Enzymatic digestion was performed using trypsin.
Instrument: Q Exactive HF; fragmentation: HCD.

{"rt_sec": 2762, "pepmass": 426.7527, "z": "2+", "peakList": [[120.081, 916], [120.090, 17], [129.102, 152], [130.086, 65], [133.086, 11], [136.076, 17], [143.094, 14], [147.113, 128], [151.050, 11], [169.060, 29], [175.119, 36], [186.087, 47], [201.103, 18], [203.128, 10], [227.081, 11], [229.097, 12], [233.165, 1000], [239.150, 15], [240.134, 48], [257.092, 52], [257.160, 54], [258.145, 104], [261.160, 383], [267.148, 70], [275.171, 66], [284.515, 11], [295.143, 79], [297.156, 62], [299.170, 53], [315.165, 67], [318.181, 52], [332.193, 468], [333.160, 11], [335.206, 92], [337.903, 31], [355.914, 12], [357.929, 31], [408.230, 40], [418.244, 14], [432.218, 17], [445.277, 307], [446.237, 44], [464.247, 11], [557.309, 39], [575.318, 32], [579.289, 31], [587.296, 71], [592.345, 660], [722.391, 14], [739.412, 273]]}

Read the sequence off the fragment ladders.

Converting the precursor at m/z 426.7527 (2+) to neutral mass gives 851.491 Da.

The y ladder begins at 19.018 (water plus a proton) and is read from the C-terminus:
y1 147.113: +128.095 = K
y2 275.171: +128.058 = Q
y3 332.193: +57.022 = G
y4 445.277: +113.084 = L/I
y5 592.345: +147.068 = F
y6 739.412: +147.067 = F
Taking the last y ion from MH+ leaves 113.09 = L/I

b series, N-terminal residue first, counted from a proton (1.007):
b2 261.160: +260.153 = possibly F + L/I (order not shown)
b3 408.230: +147.070 = F

The matching peptide is LFFLGQK; 851.491 Da is its calculated mass. Caveat: nothing in these steps tells L from I.

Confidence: near certain, 99%
Peaks accounted for: y1 147.113; y2 275.171; y3 332.193; y4 445.277; y5 592.345; y6 739.412; b2 261.160; b3 408.230; y1-H2O 129.102; y1-NH3 130.086; y2-H2O 257.160; y2-NH3 258.145; y3-NH3 315.165; y5-NH3 575.318; y6-NH3 722.391; a2 233.165; internal GQ 186.087; internal FF-CO 267.148; internal FF 295.143; internal LGQ 299.170; internal FLG 318.181; internal FLGQ 446.237; immonium F 120.081